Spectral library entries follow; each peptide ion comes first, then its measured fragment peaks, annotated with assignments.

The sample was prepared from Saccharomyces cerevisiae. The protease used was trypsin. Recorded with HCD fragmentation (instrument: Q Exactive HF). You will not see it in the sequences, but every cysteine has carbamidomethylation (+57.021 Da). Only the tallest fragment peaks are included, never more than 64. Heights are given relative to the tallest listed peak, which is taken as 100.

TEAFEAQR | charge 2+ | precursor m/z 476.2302
110.0689[11]
110.0783[3]
120.0782[8]
129.0994[12]
130.0837[3]
136.0728[6]
140.0674[11]
147.0555[25]
147.0709[4]
147.1094[4]
155.0783[4]
158.0897[3] "y1-NH3"
159.0731[8]
168.0623[9]
173.1252[9]
175.1155[18]
185.0885[10]
185.1613[13]
187.0679[3]
187.1038[4]
187.1405[3]
191.1147[4]
199.1049[3]
201.1235[5]
203.0989[51]
213.0827[3]
213.1601[17]
215.1351[3]
219.1088[3]
226.1149[3]
229.1249[3]
231.0976[41] "b2"
258.1459[4]
264.1015[76]
277.1146[3]
284.1205[3] "b3-H2O"
286.1489[4] "y2-NH3"
288.1379[7]
302.1338[10] "b3"
345.1740[3]
345.7142[3]
347.2034[4]
348.1552[4] "internal EAF"
357.1854[4] "y3-NH3"
359.1945[4]
374.2151[20] "y3"
377.1846[5]
387.2069[11]
419.1920[3] "internal AFEA"
458.2365[8]
485.2468[3] "y4-H2O"
503.2585[23] "y4"
559.2916[3]
650.3261[38] "y5"
685.4385[4]
704.3406[3] "y6-NH3"
721.3635[100] "y6"
725.3370[3]
796.3794[3]
814.4718[5]
832.3890[4] "y7-H2O"
850.4055[9] "y7"
853.3953[14]
885.0975[3]
Confidence: confident

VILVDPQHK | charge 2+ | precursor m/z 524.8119
110.0717[13] "immonium H"
120.0810[8]
129.1025[35] "y1-H2O"
130.0864[11] "y1-NH3"
136.0760[20]
143.1181[9]
147.1130[12] "y1"
169.1331[6]
171.1124[9]
173.0922[27]
175.1202[9]
182.0814[25]
182.8572[5]
183.1498[11]
185.1286[10]
185.1651[100] "a2"
187.1441[12]
197.1284[5]
199.1809[5]
201.1237[26]
211.1443[7]
213.1601[53] "b2"
215.1391[26]
225.0975[7]
226.1190[9] "internal PQ"
229.1186[5]
237.1219[11]
239.1025[23]
243.1340[30]
253.1193[5]
265.1180[14]
266.1610[8] "y2-H2O"
272.1607[18]
283.1288[49]
284.1720[22] "y2"
322.1417[7]
326.2441[11] "b3"
340.1501[18]
344.1839[8]
363.1791[10] "internal PQH"
376.1510[10]
387.1988[5]
393.1786[7]
430.7708[13]
451.5395[5]
474.7237[8]
491.2747[8] "y4-H2O"
509.2832[83] "y4"
624.3102[23] "y5"
636.2596[6]
650.4020[12]
662.3578[5]
690.3571[7]
696.4279[8]
707.3137[8]
723.3809[29] "y6"
733.3807[5]
763.4778[5]
818.4574[5] "y7-H2O"
821.3572[16]
836.4636[72] "y7"
851.3867[6]
860.5482[10]
885.1052[5]
Confidence: confident